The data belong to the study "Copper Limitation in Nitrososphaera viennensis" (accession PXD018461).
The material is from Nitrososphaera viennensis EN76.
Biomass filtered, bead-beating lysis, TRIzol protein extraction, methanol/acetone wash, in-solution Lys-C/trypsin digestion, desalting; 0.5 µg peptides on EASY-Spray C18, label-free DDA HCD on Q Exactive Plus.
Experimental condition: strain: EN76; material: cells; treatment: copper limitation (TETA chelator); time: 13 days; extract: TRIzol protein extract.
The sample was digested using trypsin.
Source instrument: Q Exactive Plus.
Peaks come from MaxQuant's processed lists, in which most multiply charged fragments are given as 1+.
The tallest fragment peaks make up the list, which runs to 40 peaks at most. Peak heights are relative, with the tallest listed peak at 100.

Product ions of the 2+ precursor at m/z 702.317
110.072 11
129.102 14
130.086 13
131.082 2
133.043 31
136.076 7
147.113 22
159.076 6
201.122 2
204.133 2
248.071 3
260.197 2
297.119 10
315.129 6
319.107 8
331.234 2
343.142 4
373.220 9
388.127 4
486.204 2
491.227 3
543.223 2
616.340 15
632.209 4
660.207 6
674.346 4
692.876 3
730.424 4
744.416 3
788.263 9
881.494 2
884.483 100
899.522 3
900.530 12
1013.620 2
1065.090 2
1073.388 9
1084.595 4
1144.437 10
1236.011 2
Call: C[+39.9949]TDYHQVADAIK 0.70
Peak identities:
ion	m/z
H immonium	110.07
y1-H2O	129.10
y1-NH3	130.09
Y immonium	136.08
y1	147.11
y2	260.20
y3	331.23
a5	632.21
b5	660.21
y7	744.42
b6	788.26
y8	881.49
b9	1073.39
b10	1144.44